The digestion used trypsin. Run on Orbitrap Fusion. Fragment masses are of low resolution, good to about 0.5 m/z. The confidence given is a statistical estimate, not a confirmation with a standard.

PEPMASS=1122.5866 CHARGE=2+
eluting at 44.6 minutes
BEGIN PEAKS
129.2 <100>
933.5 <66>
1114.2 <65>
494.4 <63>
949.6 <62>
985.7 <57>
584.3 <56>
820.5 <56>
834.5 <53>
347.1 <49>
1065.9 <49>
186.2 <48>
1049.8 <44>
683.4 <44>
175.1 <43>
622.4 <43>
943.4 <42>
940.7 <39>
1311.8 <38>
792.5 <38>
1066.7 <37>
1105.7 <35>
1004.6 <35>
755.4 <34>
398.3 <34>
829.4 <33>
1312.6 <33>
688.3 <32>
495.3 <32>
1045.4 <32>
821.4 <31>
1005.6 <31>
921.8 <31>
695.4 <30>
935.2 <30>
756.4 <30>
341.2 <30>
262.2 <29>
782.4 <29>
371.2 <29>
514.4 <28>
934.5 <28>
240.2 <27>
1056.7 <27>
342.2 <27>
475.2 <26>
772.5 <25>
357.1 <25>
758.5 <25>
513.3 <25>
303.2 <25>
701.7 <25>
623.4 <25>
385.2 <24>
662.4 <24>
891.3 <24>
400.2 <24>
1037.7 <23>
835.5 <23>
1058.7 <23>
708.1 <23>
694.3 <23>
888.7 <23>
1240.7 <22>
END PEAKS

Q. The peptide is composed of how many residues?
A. A total of 20 residues.

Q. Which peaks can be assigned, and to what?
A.
347.1	y3 +AEK
494.4	y4 +F
622.4	y5 +K
834.5	y7 +PD
1240.7	y10 +EYN
1311.8	y11 +A
1037.7	y18++
398.3	b4
513.3	b5 +D
584.3	b6 +A
683.4	b7 +V
820.5	b8 +H
933.5	b9 +I
1004.6	b10 +A
949.6	b17++
1049.8	b19++ +AE
129.2	y1-H2O
772.5	y13-H2O++
792.5	a8
821.4	b8 M+1
835.5	y7 M+1
934.5	b9 M+1
1312.6	y11 M+1

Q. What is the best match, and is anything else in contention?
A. IGKVDAVHIAEYNPDKFAEK (confidence 99%)